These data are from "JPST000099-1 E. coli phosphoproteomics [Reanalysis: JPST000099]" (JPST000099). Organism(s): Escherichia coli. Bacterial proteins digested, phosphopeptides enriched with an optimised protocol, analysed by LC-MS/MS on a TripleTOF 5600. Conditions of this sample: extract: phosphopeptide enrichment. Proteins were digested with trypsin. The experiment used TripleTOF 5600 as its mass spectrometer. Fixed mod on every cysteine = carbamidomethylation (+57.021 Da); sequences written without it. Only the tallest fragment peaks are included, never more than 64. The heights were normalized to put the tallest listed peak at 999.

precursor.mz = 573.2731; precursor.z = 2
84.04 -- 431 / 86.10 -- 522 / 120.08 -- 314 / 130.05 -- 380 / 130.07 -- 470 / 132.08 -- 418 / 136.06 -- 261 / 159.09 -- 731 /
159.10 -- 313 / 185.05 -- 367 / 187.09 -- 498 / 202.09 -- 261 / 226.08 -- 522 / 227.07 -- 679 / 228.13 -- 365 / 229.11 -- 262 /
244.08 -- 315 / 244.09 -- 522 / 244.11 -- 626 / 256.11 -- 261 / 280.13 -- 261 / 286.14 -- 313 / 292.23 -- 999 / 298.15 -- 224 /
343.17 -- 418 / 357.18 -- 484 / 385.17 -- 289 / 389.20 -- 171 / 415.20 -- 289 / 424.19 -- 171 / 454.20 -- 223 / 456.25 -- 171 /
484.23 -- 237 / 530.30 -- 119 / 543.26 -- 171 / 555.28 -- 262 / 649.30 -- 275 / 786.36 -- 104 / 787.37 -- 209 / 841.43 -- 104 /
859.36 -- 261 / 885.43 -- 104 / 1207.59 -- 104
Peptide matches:
1. WGWLDQVNQ, probability 0.98
Molecular formula: C53H72N14O15
Calculated mass: 1144.5302 Da
Bond coverage: 4 of 8
Source protein: Branched-chain-amino-acid aminotransferase (ilvE, P0AB82)
Position in protein: 301-309
Protein's organism: Escherichia coli
Peak identities:
| m/z | ion |
|---|---|
| 244.11 | b2 |
| 543.26 | b4 |
| 786.36 | b6 |
| 885.43 | b7 |
| 130.05 | y1-NH3 |
| 244.09 | y2-NH3 |
| 343.17 | y3-NH3 |
| 84.04 | immonium Q-NH3 |
| 86.10 | immonium L/I |